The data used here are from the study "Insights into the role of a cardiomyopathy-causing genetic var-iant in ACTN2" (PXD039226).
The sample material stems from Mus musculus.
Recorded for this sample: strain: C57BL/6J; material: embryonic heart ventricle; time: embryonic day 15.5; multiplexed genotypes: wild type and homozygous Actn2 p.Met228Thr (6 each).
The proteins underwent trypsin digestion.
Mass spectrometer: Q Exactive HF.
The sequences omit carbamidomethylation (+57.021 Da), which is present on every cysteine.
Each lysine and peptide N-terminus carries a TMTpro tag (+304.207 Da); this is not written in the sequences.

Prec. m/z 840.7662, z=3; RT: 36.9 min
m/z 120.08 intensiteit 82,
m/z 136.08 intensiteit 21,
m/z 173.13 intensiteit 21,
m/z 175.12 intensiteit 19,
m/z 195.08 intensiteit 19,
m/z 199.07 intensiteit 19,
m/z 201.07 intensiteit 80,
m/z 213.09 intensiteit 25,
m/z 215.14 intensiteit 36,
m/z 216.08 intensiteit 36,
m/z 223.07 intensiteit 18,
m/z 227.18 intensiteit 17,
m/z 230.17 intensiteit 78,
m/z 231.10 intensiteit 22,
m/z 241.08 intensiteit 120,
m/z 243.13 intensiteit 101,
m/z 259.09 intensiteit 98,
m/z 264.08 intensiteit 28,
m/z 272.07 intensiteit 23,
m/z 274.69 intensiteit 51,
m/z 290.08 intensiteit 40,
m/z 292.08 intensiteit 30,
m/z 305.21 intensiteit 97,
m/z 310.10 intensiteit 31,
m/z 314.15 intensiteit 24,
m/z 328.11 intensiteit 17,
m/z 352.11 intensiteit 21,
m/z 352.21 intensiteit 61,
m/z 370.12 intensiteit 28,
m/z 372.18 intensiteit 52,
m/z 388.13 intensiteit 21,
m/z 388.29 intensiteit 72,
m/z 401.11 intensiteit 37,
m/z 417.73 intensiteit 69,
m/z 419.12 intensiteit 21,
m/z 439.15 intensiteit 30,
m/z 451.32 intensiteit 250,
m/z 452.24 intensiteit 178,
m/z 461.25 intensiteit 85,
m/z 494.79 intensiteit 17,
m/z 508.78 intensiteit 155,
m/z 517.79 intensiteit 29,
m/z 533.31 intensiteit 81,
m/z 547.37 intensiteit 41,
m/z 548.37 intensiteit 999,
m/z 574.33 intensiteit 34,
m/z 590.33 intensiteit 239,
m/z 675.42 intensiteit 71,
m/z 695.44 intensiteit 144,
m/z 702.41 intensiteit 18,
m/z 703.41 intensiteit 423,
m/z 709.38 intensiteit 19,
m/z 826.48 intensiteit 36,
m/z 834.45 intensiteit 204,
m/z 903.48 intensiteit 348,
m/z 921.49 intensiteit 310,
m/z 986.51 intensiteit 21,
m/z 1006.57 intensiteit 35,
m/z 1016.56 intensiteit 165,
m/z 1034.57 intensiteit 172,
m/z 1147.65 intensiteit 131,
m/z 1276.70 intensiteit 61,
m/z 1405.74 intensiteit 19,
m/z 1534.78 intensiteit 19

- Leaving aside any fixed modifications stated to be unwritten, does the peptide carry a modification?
  The answer is no.

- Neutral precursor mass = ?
  By the relation M = (m/z − 1.00728) × 3, M is 2519.277 Da.

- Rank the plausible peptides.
    PMGIMSILEEECMFPK | near certain

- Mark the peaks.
  451.32 → y1
548.37 → y2
274.69 → y2(2+)
695.44 → y3
826.48 → y4
986.51 → y5
533.31 → b2
590.33 → b3
703.41 → b4
834.45 → b5
921.49 → b6
1034.57 → b7
1147.65 → b8
1276.70 → b9
1405.74 → b10
1534.78 → b11
903.48 → b6-H2O
1016.56 → b7-H2O
675.42 → a4
1006.57 → a7
215.14 → internal-LE-CO
227.18 → internal-IL
231.10 → internal-EE-CO
241.08 → internal-EE-H2O
243.13 → internal-LE
259.09 → internal-EE
264.08 → internal-CM-CO
272.07 → internal-EC-H2O
290.08 → internal-EC
292.08 → internal-CM
370.12 → internal-EEE-H2O
372.18 → internal-LEE
388.13 → internal-EEE
401.11 → internal-EEC-H2O
419.12 → internal-EEC
439.15 → internal-CMF
120.08 → imm. F
305.21 → intact tag

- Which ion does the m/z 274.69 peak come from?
  The identity of the m/z 274.69 peak is y2(2+): the last 2 residues (PK), charge 2+.

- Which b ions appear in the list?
  b2, b3, b4, b5, b6, b7, b8, b9, b10 and b11.